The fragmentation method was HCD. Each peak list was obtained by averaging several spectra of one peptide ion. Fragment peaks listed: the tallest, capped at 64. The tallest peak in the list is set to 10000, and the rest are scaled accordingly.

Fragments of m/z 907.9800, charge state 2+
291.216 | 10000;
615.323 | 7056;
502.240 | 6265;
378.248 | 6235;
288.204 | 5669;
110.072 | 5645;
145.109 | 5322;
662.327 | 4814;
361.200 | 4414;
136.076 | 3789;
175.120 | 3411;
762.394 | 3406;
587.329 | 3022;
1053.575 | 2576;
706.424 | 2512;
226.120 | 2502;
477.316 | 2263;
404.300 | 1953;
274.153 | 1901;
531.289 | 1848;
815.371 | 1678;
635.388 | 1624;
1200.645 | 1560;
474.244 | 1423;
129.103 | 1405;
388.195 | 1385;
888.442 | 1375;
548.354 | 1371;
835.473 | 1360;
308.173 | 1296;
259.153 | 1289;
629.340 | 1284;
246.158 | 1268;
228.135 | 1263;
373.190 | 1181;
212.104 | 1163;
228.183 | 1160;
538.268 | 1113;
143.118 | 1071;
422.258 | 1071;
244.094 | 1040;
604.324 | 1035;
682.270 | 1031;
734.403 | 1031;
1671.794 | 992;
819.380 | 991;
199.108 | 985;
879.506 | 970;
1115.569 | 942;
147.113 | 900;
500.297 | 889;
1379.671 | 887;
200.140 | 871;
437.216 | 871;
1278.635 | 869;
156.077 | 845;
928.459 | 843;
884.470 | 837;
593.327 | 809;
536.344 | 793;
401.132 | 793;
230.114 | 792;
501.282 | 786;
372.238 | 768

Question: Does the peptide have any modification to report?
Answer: Yes, an iTRAQ 4-plex tag on the N-terminus and an iTRAQ 4-plex tag on K14.

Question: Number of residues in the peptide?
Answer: 14 residues long.

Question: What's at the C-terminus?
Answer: K, that is, lysine.

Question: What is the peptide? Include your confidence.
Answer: (itraq4)-ENNLFFAEASAVSK(itraq4), 0.99

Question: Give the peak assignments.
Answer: {"intact tag": 145.109, "internal ASA-H2O": 212.104, "internal ASA": 230.114, "a1": 246.158, "b1": 274.153, "y1": 291.216, "y2": 378.248, "b2": 388.195, "a3": 474.244, "y3": 477.316, "b3": 502.240, "y4": 548.354, "a4": 587.329, "b4": 615.323, "y5": 635.388, "y6": 706.424, "a5": 734.403, "b5": 762.394, "y7": 835.473, "y9": 1053.575, "y10": 1200.645}

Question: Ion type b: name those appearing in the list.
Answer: b1, b2, b3, b4 and b5.

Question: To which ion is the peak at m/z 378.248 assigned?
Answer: At m/z 378.248 the ion is y2, which denotes the last 2 residues (SK), charge 1+.

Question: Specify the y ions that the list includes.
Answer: y1, y2, y3, y4, y5, y6, y7, y9 and y10.